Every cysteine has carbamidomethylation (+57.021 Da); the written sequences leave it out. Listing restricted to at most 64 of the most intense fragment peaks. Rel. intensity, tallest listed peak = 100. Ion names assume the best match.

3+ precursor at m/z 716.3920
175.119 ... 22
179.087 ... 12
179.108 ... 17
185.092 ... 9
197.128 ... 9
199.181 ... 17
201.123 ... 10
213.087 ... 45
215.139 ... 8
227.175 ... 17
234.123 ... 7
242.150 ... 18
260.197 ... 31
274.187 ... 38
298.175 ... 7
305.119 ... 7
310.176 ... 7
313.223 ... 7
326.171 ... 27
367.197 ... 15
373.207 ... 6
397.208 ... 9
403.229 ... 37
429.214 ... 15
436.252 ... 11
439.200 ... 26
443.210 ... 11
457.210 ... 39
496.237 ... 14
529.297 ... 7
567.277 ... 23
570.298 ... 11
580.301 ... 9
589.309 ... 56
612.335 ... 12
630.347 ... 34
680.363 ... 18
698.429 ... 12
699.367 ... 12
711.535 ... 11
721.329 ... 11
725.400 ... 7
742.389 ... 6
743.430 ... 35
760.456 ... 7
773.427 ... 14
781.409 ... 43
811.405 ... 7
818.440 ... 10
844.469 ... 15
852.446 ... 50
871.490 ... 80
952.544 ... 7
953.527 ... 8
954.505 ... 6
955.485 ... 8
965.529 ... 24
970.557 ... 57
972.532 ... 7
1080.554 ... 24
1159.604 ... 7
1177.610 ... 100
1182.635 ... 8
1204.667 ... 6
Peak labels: 185.092 is int PD-CO | 197.128 is int VP | 213.087 is int PD | 215.139 is int LT | 242.150 is int LQ | 310.176 is y2 | 313.223 is b3 | 326.171 is int PDI | 367.197 is y3 | 397.208 is int PDIA | 436.252 is b8(2+) | 496.237 is y4 | 529.297 is b5 | 567.277 is y5 | 580.301 is y11-H2O(2+) | 589.309 is y11(2+) | 612.335 is b6-H2O | 630.347 is b6 | 680.363 is y6 | 725.400 is b14-H2O(2+) | 743.430 is b7 | 781.409 is y7 | 852.446 is y8 | 871.490 is b8 | 952.544 is b9-H2O | 953.527 is b9-NH3 | 965.529 is y9 | 970.557 is b9 | 1080.554 is y10 | 1159.604 is y11-H2O | 1177.610 is y11 | 1182.635 is b11
Sequence: KALTDTLQVPDIATLAEGYK
Probability: 99%
PTMs: none
Formula: C96H159N23O32
Cleavages seen: 15 of 19
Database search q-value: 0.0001
Taxon: Psylliodes chrysocephalus
Order not fixed by the main ion series: K1-L3, T4-D5, Y19-K20

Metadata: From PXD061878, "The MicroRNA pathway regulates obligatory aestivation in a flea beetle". Organism of origin: Psylliodes chrysocephalus. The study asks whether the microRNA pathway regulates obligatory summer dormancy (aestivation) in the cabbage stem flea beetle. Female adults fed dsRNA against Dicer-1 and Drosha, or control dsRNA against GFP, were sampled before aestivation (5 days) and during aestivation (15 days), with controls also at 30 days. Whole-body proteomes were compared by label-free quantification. Sample conditions: material: whole body, adult females (pool of 4). The sample was digested using trypsin. Peptides were fragmented with HCD and the spectra were recorded on Q Exactive.